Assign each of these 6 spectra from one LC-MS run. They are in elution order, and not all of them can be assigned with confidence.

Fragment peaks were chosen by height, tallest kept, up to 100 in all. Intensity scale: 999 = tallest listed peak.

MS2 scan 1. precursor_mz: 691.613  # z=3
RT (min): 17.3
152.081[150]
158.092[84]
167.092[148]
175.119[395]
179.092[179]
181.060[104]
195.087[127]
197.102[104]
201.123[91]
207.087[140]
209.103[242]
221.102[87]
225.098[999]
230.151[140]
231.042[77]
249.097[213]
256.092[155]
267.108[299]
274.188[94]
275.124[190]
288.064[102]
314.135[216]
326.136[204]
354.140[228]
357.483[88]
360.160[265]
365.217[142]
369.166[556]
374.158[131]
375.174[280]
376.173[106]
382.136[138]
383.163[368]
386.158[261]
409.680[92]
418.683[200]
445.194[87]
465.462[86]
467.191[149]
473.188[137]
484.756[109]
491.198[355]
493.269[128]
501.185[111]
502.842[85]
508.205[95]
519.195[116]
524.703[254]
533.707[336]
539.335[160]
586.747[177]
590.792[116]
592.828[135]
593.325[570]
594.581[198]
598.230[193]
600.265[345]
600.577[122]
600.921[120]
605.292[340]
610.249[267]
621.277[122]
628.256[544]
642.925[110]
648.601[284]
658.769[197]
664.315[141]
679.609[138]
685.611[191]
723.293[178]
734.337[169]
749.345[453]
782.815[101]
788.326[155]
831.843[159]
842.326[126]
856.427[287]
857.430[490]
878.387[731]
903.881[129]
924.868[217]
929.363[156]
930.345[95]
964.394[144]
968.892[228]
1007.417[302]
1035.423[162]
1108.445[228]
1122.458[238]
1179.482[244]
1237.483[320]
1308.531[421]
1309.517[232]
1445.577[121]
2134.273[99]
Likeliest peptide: HSHEHHADDEPC[Glutathione]VVR
Assignment confidence: 85%
Lower-ranked matches: another sequence or form, probability 15%
Elemental formula: C82H121N29O31S2 | Matched intensity: 41%
Explained peaks:
y1-NH3	158.092
y1	175.119
a2	197.102
b2-H2O	207.087
b2	225.098
y2	274.188
internal-SHE	354.140
b6-H2O 2+	374.158
b6 2+	383.163
b7-H2O 2+	409.680
b7 2+	418.683
b8-H2O 2+	467.191
b4-H2O	473.188
b4	491.198
b9-H2O 2+	524.703
b9 2+	533.707
b10 2+	598.230
a5	600.265
b5-H2O	610.249
b5	628.256
precursor-H2O 3+	685.611
y10 2+	723.293
y11-H2O 2+	782.815
y5	878.387
y13 2+	924.868
y6	1007.417
y7	1122.458
y8	1237.483
y9	1308.531
y10	1445.577

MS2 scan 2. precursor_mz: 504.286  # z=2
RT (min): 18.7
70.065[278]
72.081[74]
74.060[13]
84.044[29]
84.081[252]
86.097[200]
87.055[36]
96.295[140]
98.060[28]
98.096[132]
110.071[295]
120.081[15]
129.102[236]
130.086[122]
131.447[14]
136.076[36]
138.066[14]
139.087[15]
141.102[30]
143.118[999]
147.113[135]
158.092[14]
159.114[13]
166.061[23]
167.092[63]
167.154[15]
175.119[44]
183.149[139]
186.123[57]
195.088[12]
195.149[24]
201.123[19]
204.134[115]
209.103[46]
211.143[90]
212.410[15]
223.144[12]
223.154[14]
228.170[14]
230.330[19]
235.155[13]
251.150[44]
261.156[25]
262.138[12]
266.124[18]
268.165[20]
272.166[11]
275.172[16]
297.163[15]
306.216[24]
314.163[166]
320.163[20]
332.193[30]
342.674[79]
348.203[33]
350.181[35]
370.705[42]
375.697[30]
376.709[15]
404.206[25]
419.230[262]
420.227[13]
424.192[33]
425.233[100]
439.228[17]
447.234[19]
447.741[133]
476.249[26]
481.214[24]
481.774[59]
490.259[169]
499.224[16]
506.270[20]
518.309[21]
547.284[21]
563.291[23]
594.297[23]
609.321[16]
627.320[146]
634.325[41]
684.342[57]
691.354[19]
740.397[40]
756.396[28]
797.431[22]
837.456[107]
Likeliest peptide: [Carbamidomethyl]-LPLHASGAGK
Assignment confidence: 70%
Lower-ranked matches: LPLH[Carbamidomethyl]ASGAGK, probability 5%; another sequence or form, probability 25%
Explained peaks (top candidate):
Imm-P	70.065
Imm-K-NH3	84.081
Imm-L/I	86.097
Imm-H	110.071
y1-H2O	129.102
y1-NH3	130.086
a1	143.118
y1	147.113
internal-PL-CO	183.149
y2-H2O	186.123
y2	204.134
internal-HA	209.103
internal-PL	211.143
internal-LH-CO	223.154
internal-LH	251.150
b2	268.165
y3	275.172
y7 2+	314.163
y4	332.193
internal-PLH	348.203
y8 2+	370.705
y5	419.230
y6	490.259
internal-PLHAS	506.270
b4	518.309
internal-PLHASG	563.291
y7	627.320
y8	740.397
y9	837.456

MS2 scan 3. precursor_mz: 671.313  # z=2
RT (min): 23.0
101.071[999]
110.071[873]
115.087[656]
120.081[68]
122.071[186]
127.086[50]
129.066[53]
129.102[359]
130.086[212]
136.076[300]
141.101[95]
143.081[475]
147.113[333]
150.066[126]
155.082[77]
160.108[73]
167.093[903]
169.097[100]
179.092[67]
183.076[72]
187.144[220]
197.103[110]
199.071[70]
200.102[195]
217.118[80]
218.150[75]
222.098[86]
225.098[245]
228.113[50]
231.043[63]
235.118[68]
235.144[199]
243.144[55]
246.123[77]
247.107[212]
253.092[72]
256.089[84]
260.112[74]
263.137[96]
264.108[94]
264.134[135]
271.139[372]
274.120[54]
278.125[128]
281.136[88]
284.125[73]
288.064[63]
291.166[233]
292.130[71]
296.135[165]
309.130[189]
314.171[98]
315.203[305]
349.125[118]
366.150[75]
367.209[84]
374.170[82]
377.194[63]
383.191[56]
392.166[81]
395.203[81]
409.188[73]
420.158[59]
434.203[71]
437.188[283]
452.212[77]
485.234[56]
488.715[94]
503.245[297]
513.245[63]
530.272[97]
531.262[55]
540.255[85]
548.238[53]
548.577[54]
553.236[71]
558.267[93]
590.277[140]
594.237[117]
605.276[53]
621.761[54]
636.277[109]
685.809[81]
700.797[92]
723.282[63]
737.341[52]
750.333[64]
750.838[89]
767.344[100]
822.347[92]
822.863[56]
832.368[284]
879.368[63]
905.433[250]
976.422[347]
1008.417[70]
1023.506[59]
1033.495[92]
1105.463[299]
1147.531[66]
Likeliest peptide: [Carbamidomethyl]-HNGAPAFSPDGSK
Assignment confidence: 75%
Lower-ranked matches: H[Carbamidomethyl]NGAPAFSPDGSK, probability 15%
Explained peaks (top candidate):
Imm-H	110.071
Imm-F	120.081
y1-H2O	129.102
y1-NH3	130.086
y1	147.113
a1	167.093
y2-NH3	217.118
a2	281.136
y3	291.166
b2	309.130
b3-NH3	349.125
b3	366.150
b4-NH3	420.158
b4	437.188
y5-H2O	485.234
y5	503.245
y6	590.277
b6	605.276
y7	737.341
b8-NH3	822.347
y9	905.433
y11	1033.495
y12	1147.531

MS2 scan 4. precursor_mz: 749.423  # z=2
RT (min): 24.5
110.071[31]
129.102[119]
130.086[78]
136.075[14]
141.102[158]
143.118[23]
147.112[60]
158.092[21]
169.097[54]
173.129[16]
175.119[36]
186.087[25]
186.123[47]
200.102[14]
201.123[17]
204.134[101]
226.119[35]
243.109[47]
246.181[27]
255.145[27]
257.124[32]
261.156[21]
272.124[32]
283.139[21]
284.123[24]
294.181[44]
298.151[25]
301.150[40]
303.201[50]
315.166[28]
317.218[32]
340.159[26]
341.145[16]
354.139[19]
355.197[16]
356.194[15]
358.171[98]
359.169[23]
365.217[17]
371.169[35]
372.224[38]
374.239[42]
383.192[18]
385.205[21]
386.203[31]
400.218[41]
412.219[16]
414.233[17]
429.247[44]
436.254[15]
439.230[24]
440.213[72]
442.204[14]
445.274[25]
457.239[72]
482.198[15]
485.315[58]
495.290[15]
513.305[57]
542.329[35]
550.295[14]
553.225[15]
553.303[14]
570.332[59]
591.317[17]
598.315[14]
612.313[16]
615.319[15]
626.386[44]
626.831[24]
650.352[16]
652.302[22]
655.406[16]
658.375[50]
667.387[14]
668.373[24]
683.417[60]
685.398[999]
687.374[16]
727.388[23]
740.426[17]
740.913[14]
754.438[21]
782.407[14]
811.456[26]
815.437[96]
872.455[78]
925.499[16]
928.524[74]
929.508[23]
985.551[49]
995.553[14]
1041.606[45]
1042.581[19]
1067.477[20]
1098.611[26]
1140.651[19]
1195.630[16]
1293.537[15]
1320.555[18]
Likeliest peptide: [Carbamidomethyl]-KGDVIIGANQQAVK
Assignment confidence: 60%
Lower-ranked matches: K[Carbamidomethyl]GDVIIGANQQAVK, probability 15%; another sequence or form, probability 25%
Explained peaks (top candidate):
y1-H2O	129.102
y1-NH3	130.086
y1	147.112
b1	186.123
b2-NH3	226.119
internal-GAN	243.109
y2	246.181
internal-GDV	272.124
y3	317.218
b3-H2O	340.159
b3-NH3	341.145
internal-IGAN	356.194
b3	358.171
internal-NQQ	371.169
internal-GDVI	385.205
a4	429.247
b4-H2O	439.230
b4-NH3	440.213
internal-ANQQ	442.204
y4	445.274
b4	457.239
a5	542.329
b5-NH3	553.303
b5	570.332
b11 2+	591.317
b12 2+	626.831
b6	683.417
y6	687.374
b7	740.426
precursor-NH3 2+	740.913
b8	811.456
y8	815.437
b9	925.499
y9	928.524
y10	1041.606
y11	1140.651

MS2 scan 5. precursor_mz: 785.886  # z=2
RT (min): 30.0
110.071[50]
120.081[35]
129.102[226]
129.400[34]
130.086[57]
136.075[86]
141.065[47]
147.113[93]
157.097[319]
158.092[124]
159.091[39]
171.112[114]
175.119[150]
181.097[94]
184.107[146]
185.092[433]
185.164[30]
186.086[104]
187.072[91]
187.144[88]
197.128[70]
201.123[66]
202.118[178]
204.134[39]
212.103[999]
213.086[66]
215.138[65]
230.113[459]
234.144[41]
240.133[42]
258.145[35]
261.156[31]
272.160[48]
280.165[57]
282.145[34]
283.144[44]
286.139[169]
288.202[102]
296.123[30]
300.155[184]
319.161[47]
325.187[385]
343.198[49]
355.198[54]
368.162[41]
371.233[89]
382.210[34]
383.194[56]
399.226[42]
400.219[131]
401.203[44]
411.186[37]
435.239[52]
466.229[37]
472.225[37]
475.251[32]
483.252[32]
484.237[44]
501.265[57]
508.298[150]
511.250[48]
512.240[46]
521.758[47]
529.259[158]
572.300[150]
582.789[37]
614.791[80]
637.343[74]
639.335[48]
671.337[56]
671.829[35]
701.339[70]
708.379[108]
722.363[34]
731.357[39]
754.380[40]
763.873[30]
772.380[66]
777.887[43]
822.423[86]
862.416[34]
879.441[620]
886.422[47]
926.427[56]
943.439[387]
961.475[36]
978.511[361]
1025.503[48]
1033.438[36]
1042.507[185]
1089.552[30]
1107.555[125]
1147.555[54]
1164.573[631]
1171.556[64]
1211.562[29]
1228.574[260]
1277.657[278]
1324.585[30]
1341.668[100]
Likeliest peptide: [Carbamidomethyl]-ATLGEVGNAEHM[Oxidation]LR
Assignment confidence: 55%
Lower-ranked matches: another sequence or form, probability 45%
Explained peaks:
Imm-H	110.071
internal-VG-CO	129.102
internal-VG	157.097
y1-NH3	158.092
internal-LG	171.112
y1	175.119
internal-NA	186.086
internal-GE	187.072
internal-TL-CO	187.144
internal-TL-H2O	197.128
a2	202.118
b2-H2O	212.103
internal-TL	215.138
b2	230.113
internal-TLG	272.160
internal-LGE-H2O	282.145
internal-GEV	286.139
y2	288.202
internal-LGE	300.155
b3-H2O	325.187
b3	343.198
b4-H2O	382.210
internal-LGEV	399.226
b4	400.219
internal-TLGE	401.203
y3	435.239
y8 2+	472.225
a5	501.265
y4-CH4SO	508.298
b5-H2O	511.250
y9 2+	521.758
b5	529.259
y4	572.300
y11-CH4SO 2+	582.789
y11 2+	614.791
y5-CH4SO	637.343
y12-CH4SO 2+	639.335
y12 2+	671.337
y5	701.339
y6-CH4SO	708.379
y6	772.380
y7-CH4SO	822.423
y8-CH4SO	879.441
y7	886.422
y8-NH3	926.427
y8	943.439
y9-CH4SO	978.511
y9	1042.507
y10-CH4SO	1107.555
y11-CH4SO	1164.573
y10	1171.556
y11-NH3	1211.562
y11	1228.574
y12-CH4SO	1277.657
y12	1341.668

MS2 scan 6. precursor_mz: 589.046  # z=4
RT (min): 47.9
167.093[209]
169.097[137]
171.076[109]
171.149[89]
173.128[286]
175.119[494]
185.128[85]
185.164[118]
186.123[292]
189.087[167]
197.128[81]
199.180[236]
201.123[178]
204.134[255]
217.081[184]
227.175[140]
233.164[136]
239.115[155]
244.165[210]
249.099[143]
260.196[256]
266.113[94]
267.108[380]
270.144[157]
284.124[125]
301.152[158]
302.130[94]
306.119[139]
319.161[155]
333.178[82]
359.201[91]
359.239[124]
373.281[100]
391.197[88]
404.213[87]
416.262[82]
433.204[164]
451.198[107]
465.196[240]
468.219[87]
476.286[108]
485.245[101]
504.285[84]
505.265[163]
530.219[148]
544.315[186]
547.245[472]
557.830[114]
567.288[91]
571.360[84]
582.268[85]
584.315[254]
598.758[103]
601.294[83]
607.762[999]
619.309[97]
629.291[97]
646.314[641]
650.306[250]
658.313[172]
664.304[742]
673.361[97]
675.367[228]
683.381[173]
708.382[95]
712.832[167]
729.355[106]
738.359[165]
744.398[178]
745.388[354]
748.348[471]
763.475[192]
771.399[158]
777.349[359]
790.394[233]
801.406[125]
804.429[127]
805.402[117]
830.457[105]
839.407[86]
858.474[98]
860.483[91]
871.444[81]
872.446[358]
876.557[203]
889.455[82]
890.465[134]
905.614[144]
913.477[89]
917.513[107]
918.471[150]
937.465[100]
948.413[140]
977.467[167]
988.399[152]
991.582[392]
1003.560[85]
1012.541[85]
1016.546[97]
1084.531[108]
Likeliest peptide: HEGPEGAGH[Carbamidomethyl]LGDLPALVVNNDGK
Assignment confidence: 65%
Lower-ranked matches: HEGPE[Carbamidomethyl]GAGHLGDLPALVVNNDGK, probability 10%; another sequence or form, probability 25%
Explained peaks (top candidate):
y2-H2O	186.123
y2	204.134
a2	239.115
b2-H2O	249.099
internal-EGP-H2O	266.113
b2	267.108
internal-EGP	284.124
y3-H2O	301.152
b3-H2O	306.119
y3	319.161
y4	433.204
b9 2+	465.196
y10-NH3 2+	505.265
y5-NH3	530.219
y5	547.245
b12-H2O 2+	598.758
b12 2+	607.762
y6-NH3	629.291
y6	646.314
b13 2+	664.304
b14 2+	712.832
y7	745.388
b15 2+	748.348
y8	858.474

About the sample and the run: Taxon: Escherichia coli. The sample was digested using trypsin. Spectra were recorded on Q Exactive using HCD fragmentation.